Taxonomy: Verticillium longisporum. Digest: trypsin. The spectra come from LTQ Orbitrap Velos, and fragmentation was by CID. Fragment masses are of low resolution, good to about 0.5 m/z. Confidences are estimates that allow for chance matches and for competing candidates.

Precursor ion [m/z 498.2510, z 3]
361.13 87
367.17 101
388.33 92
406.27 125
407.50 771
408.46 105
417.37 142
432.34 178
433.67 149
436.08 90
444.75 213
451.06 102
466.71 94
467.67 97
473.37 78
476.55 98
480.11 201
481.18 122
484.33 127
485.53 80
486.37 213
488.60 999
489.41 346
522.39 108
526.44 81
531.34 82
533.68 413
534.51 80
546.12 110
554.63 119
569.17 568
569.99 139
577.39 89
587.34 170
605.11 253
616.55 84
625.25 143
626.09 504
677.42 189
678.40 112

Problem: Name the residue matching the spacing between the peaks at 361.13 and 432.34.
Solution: Gap: 71.21 | Match: alanine (A) | Residue mass: 71.04

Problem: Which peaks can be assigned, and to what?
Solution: 361.13 = y3 +SVR | 432.34 = y4 +A | 388.33 = y7++ +NND | 444.75 = y8++ +L | 526.44 = y9++ +Y | 626.09 = y12++ +AAG | 531.34 = b10++ | 367.17 = b4-H2O

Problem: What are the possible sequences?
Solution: ELAAGYLNNDASVR
P(correct): 99%